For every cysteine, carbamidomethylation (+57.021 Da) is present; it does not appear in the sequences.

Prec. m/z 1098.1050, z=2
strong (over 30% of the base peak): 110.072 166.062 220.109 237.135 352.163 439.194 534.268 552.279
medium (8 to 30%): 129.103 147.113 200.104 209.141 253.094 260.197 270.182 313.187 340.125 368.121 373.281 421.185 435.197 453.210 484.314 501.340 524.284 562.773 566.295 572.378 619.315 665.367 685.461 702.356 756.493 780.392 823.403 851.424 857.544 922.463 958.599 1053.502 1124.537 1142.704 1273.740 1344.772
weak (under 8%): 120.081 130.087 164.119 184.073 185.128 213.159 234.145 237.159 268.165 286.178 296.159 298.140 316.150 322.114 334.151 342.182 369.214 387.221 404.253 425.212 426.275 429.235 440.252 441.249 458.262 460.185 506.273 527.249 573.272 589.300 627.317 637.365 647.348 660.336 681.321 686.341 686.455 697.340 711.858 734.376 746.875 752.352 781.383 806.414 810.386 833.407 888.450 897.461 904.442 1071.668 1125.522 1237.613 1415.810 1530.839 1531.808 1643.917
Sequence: VHDSILDAAMAITTAIAQLIK
Probability correct: 99%
Calculated monoisotopic mass: 2194.2031 Da
Precursor mass error: -3.5 ppm
Backbone bonds with an ion: 19 of 20
Measured neutral mass: 2194.195 Da
Residues whose order the peaks leave open: V1-H2
Matched peaks: b2 237.135 | b3 352.163 | b4 439.194 | b5-H2O 534.268 | immonium H 110.072 | b5 552.279 | HD internal 253.094 | b4-H2O 421.185 | b9 922.463 | y5 572.378 | a5 524.284 | b8 851.424 | b7 780.392 | IAQ internal 313.187 | b11 1124.537 | y9 958.599 | a2 209.141 | y1 147.113 | b6 665.367 | y1-H2O 129.103 | y4 501.340 | HDS internal 340.125 | HDSI internal 453.210 | y6 685.461 | b10 1053.502 | AQ internal 200.104 | y7 756.493 | y13 1344.772 | b12++ 619.315 | y11 1142.704 | y12 1273.740 | y3 373.281 | y2 260.197 | b11++ 562.773 | y4-NH3 484.314 | y8 857.544 | y15 1530.839 | b3-H2O 334.151 | b15-H2O++ 746.875 | y10 1071.668 | y14 1415.810 | AIT-H2O internal 268.165 | b12 1237.613 | b9-H2O 904.442 | y1-NH3 130.087 | b6-H2O 647.348 | AI internal 185.128 | DSI internal 316.150 | b8-H2O 833.407 | DSIL internal 429.235 | DSI-H2O internal 298.140 | y16 1643.917 | HDS-H2O internal 322.114 | AITT internal 387.221 | a6 637.365 | AIT internal 286.178 | b10++ 527.249

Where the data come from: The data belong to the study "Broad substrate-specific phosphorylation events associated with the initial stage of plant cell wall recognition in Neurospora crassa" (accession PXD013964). The sample analysed here came from Neurospora crassa. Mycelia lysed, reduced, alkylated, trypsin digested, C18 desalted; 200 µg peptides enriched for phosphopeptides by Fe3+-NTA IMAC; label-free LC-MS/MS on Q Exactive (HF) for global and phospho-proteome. Sample details: strain: FGSC 2489; genotype: wild type; medium: Vogel's salts, pre-grown on 2% sucrose; treatment: D-xylose; dose: 2 mM; time: 2 minute. The peptides come from proteins digested with trypsin.